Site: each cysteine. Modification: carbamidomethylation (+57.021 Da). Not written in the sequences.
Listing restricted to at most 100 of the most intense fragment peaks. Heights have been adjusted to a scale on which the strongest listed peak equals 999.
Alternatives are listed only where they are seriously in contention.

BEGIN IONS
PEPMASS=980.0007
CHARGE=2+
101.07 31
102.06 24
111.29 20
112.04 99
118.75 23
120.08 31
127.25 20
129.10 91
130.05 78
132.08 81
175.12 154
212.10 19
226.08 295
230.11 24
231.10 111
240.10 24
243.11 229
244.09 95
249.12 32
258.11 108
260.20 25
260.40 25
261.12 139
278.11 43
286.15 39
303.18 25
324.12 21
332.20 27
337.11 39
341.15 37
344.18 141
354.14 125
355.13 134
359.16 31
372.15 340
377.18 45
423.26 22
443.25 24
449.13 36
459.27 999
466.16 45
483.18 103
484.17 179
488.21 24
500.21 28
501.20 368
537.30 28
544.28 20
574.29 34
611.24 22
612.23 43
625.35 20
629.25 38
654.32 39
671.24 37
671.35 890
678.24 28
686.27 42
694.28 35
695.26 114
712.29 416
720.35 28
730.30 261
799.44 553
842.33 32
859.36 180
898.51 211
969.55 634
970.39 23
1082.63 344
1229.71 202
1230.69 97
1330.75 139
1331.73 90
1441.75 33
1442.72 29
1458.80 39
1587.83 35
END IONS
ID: [Acetyl]-SNQEQTFIAVKPDGVQR
Probability correct: 99%
Close rivals: n/a
Molecular formula: C84H135N25O29
Precursor mass error: +0.6 ppm
Explained intensity: 81%
Source protein: Nucleoside diphosphate kinase (ndk-1, Q9UUY8)
Position in protein: 2-18
Order not fixed by the main ion series: G14-V15
Ions assigned: 175.12 y1 | 303.18 y2 | 459.27 y4 | 574.29 y5 | 671.35 y6 | 799.44 y7 | 898.51 y8 | 969.55 y9 | 1082.63 y10 | 1229.71 y11 | 1330.75 y12 | 1458.80 y13 | 130.05 b1 | 244.09 b2 | 372.15 b3 | 501.20 b4 | 629.25 b5 | 730.30 b6 | 286.15 y2-17 | 654.32 y6-17 | 226.08 b2-18 | 354.14 b3-18 | 355.13 b3-17 | 483.18 b4-18 | 484.17 b4-17 | 611.24 b5-18 | 612.23 b5-17 | 712.29 b6-18 | 859.36 b7-18 | 102.06 a1 | 212.10 int. QT-18 | 230.11 int. QT | 240.10 int. QE-18 | 243.11 int. NQ | 249.12 int. TF | 258.11 int. QE | 332.20 int. FIA | 377.18 int. QTF | 500.21 int. NQEQ | 101.07 imm. Q | 120.08 imm. F

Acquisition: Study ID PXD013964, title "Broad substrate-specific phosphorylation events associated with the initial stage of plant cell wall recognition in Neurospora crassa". Origin (species): Neurospora crassa. Conditions of this sample: strain: FGSC 2489; genotype: wild type; medium: Vogel's salts, pre-grown on 2% sucrose; treatment: D-galacturonic acid + L-rhamnose; dose: 1 mM each; time: 2 minute. Protease for the digest: trypsin. Instrument | Q Exactive.